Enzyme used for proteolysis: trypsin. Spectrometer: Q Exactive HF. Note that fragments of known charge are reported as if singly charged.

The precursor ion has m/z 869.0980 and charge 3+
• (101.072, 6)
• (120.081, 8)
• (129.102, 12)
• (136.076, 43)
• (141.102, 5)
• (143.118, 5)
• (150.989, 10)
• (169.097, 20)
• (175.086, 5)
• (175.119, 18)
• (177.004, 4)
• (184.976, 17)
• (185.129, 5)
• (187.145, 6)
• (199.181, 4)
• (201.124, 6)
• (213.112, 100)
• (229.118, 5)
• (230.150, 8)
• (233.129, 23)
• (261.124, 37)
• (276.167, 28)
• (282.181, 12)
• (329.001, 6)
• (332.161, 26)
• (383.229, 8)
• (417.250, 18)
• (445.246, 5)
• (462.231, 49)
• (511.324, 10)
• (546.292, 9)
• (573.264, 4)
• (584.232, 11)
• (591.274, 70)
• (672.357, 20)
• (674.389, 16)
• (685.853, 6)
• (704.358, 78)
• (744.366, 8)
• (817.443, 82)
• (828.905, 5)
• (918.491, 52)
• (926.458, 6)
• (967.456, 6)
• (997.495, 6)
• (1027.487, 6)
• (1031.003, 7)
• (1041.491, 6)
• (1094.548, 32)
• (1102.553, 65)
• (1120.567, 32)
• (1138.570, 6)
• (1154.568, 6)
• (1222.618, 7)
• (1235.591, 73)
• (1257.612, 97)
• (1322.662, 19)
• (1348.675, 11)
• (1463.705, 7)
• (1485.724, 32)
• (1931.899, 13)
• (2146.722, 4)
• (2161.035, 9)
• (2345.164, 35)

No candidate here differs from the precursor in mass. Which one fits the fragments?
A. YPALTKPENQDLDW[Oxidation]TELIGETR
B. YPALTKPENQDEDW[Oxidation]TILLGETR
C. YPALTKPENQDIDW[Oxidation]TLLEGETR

(C)
Counting the matched b and y ions gives 20 for A, 14 for B and 22 for C.

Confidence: 90%
Peak identities:
101.07,Q immonium
136.08,Y immonium
141.10,internal PA-CO
169.10,internal PA
175.12,y1
185.13,internal AL
201.12,internal DI-CO
229.12,internal DI
230.15,internal TK
233.13,a2
261.12,b2
276.17,y2
282.18,internal PAL
332.16,b3
383.23,internal PALT
417.25,a4
445.25,b4
462.23,y4
511.32,internal PALTK
546.29,b5
573.26,y5-H2O
584.23,internal PENQD
591.27,y5
674.39,b6
685.85,b12++
704.36,y6
817.44,y7
918.49,y8
997.50,b9-NH3
1102.55,y9-H2O
1120.57,y9
1235.59,y10
1257.61,b11
1348.68,y11
1463.71,y12
1485.72,b13
1931.90,y16
2161.04,y18
2345.16,y20